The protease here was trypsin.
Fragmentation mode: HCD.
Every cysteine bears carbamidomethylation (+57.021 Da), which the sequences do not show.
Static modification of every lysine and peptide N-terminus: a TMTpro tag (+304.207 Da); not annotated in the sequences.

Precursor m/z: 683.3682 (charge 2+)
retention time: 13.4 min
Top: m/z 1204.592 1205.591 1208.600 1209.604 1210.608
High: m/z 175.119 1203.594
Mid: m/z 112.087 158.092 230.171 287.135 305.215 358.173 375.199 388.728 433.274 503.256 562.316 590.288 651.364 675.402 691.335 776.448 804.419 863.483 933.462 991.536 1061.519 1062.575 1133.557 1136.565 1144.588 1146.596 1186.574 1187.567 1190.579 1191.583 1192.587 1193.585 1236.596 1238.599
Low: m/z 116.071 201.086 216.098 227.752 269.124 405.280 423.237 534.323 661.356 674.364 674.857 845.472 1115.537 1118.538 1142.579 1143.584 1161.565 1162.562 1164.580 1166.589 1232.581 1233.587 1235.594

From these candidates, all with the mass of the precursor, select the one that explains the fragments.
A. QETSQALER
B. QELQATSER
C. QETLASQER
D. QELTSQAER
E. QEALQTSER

D. Number of matched b and y ions: 6 for A, 8 for B, 8 for C, 14 for D and 6 for E.

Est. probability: 0.99
Labelled peaks:
* 175.119 = y1+
* 804.419 = y7+
* 562.316 = b2+
* 675.402 = b3+
* 933.462 = y8+
* 433.274 = b1+
* 776.448 = b4+
* 158.092 = y1-NH3+
* 691.335 = y6+
* 590.288 = y5+
* 287.135 = y2-NH3+
* 863.483 = b5+
* 991.536 = b6+
* 112.087 = R-NH3 immonium
* 358.173 = y3-NH3+
* 503.256 = y4+
* 1062.575 = b7+
* 375.199 = y3+
* 305.215 = whole tag
* 845.472 = b5-H2O+
* 674.857 = prec-NH3++
* 405.280 = a1+
* 534.323 = a2+
* 674.364 = prec-H2O++